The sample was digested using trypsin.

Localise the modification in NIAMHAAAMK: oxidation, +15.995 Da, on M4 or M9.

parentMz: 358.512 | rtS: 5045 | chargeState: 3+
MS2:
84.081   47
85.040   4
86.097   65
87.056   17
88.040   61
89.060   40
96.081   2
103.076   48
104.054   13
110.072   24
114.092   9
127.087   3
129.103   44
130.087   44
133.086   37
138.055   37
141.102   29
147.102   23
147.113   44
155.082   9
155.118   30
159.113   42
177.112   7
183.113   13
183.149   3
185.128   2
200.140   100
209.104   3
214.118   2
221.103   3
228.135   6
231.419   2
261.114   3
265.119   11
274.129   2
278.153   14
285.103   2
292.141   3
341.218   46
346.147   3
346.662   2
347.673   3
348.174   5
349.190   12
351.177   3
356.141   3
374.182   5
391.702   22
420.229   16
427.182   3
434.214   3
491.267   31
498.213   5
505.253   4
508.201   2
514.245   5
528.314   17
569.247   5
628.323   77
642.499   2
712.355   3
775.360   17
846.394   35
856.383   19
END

The evidence from y4 at 420.229, y5 at 491.267 and y6 at 628.323 fits M4 and not M9. The peptide is NIAM[Oxidation]HAAAMK, with the modification on M4.

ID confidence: near certain
Peak identities:
84.081: imm(K-NH3)
86.097: imm(L/I)
87.056: a1
104.054: imm(M)
110.072: imm(H)
129.103: y1-H2O
130.087: y1-NH3
147.113: y1
185.128: internal IA
200.140: a2
209.104: internal HA
214.118: internal AAA
228.135: b2
278.153: y2
285.103: internal M[Oxidation]H
292.141: b5 2+
349.190: y3
351.177: internal HAAA
356.141: internal AM[Oxidation]H
420.229: y4
491.267: y5
628.323: y6
775.360: y7
846.394: y8